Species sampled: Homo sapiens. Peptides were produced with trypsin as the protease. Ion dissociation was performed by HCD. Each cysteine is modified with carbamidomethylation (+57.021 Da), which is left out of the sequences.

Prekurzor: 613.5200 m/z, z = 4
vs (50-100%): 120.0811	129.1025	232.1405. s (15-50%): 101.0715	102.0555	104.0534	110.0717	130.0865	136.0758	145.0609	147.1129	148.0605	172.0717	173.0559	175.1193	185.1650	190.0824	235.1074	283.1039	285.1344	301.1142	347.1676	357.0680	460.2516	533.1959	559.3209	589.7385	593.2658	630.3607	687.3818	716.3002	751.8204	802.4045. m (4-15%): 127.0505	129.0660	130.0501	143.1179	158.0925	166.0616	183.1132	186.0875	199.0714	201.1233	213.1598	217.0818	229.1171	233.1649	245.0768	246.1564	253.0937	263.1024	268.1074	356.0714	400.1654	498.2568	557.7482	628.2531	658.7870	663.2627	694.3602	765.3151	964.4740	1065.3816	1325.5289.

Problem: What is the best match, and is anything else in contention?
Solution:
#1 FHDKRDAEDAMDAM(+15.99)DGAVLDGR (99%)

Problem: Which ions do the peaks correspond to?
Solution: 101.0715 [internal-GA-CO], 102.0555 [imm E], 104.0534 [imm M], 110.0717 [imm H], 120.0811 [imm F], 129.0660 [internal-GA], 145.0609 [internal-DG-CO], 158.0925 [y1-NH3], 173.0559 [internal-DG], 175.1193 [y1], 185.1650 [internal-VL-CO], 201.1233 [internal-LD-CO], 213.1598 [internal-VL], 217.0818 [internal-ED-CO], 229.1171 [internal-LD], 232.1405 [y2], 245.0768 [internal-ED], 253.0937 [internal-HD], 285.1344 [b2], 347.1676 [y3], 400.1654 [b3], 460.2516 [y4], 557.7482 [b9 2+], 559.3209 [y5], 593.2658 [b10 2+], 630.3607 [y6], 658.7870 [b11 2+], 687.3818 [y7], 716.3002 [b12 2+], 751.8204 [b13 2+], 802.4045 [y8]